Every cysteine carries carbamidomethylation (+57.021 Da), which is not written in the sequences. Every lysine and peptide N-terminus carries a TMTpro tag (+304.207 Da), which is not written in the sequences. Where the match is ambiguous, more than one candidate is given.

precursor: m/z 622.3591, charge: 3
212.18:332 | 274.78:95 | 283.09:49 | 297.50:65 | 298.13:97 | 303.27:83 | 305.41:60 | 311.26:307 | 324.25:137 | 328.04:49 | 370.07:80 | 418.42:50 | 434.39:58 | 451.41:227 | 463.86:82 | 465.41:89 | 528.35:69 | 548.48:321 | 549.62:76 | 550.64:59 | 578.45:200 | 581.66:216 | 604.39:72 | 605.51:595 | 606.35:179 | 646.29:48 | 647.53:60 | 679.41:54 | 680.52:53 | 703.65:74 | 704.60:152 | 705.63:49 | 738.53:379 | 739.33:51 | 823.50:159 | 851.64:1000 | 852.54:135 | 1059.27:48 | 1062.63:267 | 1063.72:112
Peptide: CLCLPNVVGPK
Probability correct: 99%
Modifications: only the fixed ones
Mass error: -0.3 ppm
Explained intensity: 71%
Precursor neutral mass: 1864.055 Da
Residues whose order the peaks leave open: P5-N6
Labelled peaks: 451.41 y1; 548.48 y2; 274.78 y2 2+; 605.51 y3; 303.27 y3 2+; 704.60 y4; 465.41 b1; 578.45 b2; 738.53 b3; 851.64 b4; 1062.63 b6; 581.66 b7 2+; 434.39 y1-NH3; 823.50 a4; 549.62 y2 13C; 606.35 y3 13C; 705.63 y4 13C; 739.33 b3 13C; 852.54 b4 13C; 1063.72 b6 13C

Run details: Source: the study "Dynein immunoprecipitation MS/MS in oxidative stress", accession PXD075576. This one is from Homo sapiens. The peptides result from digestion with trypsin. Instrument and fragmentation method: Orbitrap Eclipse, HCD. Expect fragment mass errors of up to 0.5 m/z.